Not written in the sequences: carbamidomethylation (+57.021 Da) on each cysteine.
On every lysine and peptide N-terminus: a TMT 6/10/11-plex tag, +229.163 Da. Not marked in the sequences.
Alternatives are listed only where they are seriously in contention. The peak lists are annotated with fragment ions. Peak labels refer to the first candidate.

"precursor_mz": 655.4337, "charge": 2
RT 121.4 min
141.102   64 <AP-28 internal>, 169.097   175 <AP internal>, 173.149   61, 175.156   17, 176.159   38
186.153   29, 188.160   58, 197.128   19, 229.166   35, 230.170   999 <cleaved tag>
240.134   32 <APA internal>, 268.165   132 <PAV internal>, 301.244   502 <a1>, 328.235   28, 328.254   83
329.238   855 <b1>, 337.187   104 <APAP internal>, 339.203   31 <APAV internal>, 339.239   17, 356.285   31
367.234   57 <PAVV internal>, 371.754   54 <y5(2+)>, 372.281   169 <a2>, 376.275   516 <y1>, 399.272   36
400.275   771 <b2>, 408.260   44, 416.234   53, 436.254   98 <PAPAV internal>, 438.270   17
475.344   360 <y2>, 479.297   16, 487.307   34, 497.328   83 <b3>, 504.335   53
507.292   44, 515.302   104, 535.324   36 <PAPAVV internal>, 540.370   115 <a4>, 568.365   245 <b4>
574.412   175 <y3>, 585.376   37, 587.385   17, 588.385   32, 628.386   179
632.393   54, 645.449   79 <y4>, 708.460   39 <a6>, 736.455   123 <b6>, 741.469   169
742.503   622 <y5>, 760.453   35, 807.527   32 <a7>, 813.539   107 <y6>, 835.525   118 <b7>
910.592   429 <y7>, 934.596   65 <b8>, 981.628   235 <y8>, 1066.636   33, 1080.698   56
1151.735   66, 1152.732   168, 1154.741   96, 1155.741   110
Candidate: VAPAPAVVK
Conf.: 0.99
Other contenders: none in contention
Modifications: only the fixed ones; Formula: C56[13C]8H110N12[15N]2O14; Precursor error: -0.5 ppm; Intensity explained: 80%; Bonds covered: 8 of 8; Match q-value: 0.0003; Protein match: Large ribosomal subunit protein eL8 (RPL7A, P62424); Position in protein: 12-20; Observed mass: 1308.853 Da; Order taken from the database: none

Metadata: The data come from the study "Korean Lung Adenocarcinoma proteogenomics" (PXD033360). The biological source of the sample is Homo sapiens. Experimental condition: material: lung tissue; clinical group: never-smoker lung adenocarcinoma without EGFR or ALK alteration; extract: tryptic peptides, high-pH reversed-phase fraction, global proteome; fraction: 15. The digest was prepared with trypsin. Peptides were fragmented with HCD and the spectra were recorded on Q Exactive.